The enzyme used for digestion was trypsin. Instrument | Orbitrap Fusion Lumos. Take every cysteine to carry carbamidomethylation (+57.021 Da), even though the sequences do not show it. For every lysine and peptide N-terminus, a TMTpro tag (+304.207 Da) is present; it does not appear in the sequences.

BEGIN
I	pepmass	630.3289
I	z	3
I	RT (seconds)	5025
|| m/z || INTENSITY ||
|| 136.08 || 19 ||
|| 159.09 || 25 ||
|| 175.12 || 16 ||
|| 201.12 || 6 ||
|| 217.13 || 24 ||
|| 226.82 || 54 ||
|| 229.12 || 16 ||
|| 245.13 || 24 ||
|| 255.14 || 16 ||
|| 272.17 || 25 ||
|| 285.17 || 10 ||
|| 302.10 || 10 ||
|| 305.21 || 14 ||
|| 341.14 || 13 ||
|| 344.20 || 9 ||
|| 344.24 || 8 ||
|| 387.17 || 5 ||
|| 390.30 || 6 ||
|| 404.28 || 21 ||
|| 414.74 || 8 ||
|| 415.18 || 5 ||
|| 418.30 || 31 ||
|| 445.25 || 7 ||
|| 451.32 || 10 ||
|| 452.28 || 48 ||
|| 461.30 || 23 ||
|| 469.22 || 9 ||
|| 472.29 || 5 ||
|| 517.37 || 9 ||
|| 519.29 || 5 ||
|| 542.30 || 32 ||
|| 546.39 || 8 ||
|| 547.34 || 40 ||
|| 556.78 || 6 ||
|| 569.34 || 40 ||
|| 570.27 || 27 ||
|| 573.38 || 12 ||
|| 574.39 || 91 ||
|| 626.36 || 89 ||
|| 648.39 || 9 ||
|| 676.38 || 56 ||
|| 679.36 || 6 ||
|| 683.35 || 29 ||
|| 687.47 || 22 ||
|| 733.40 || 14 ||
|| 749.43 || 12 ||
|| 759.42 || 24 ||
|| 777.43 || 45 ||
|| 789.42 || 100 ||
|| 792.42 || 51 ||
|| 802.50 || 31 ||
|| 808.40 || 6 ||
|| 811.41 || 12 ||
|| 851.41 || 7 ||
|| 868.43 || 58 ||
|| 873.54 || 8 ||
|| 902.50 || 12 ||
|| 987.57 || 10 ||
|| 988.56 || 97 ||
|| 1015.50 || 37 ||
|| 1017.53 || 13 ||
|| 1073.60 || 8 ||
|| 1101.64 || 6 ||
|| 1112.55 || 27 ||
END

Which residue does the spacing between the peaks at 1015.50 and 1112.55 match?
The peaks are 97.05 apart, matching proline (P) with residue mass 97.05.

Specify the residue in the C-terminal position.
Residue: arginine (R).

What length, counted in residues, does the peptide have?
It has 13 residues.

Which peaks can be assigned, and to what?
m/z 175.12: y1+ +R
m/z 469.22: y3+ +YM
m/z 570.27: y4+ +T
m/z 683.35: y5+ +L
m/z 811.41: y6+ +Q
m/z 868.43: y7+ +G
m/z 1015.50: y8+ +F
m/z 1112.55: y9+ +P
m/z 556.78: y9++
m/z 418.30: b1+ +L
m/z 547.34: b2+ +Q[Deamidated]
m/z 676.38: b3+ +E
m/z 777.43: b4+ +T
m/z 851.41: y7-NH3+
m/z 759.42: b4-H2O+
m/z 390.30: a1+
m/z 648.39: a3+
m/z 749.43: a4+
m/z 136.08: Imm-Y
m/z 305.21: intact tag

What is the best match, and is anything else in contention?
LQ[Deamidated]ETPFGQLTYMR 99%

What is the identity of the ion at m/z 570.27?
What appears at m/z 570.27 is y4+, namely the last 4 residues (TYMR), charge 1+.